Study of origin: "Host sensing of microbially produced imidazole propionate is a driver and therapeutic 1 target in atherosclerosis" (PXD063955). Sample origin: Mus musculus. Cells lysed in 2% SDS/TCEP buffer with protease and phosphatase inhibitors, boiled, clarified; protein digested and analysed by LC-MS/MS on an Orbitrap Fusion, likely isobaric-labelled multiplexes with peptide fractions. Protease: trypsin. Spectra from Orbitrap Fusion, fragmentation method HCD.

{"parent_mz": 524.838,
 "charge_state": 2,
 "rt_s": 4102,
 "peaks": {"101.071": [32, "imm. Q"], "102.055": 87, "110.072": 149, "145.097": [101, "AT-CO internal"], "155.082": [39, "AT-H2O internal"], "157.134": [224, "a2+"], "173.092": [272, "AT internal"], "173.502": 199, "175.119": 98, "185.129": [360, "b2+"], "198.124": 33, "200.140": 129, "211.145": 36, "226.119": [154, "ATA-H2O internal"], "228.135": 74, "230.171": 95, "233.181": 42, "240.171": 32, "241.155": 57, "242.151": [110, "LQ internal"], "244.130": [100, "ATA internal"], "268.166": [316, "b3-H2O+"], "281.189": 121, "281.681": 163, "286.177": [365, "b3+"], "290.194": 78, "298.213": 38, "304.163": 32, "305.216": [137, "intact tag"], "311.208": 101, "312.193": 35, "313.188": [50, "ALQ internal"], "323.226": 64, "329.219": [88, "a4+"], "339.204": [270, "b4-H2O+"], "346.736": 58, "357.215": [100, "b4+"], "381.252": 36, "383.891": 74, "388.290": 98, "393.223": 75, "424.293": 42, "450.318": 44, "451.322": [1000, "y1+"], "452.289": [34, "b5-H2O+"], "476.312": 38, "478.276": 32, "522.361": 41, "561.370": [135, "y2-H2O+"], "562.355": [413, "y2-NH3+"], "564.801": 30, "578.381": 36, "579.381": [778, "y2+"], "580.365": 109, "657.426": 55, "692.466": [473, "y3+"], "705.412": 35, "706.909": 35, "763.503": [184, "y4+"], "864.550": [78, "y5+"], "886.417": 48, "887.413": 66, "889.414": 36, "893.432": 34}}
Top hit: LATALQK[TMTpro] (very high)
Modifications: a TMTpro tag on K7 | Calculated monoisotopic mass: 1047.6613 Da | Bond coverage: 5 of 6 | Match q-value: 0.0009 | Observed mass: 1047.661 Da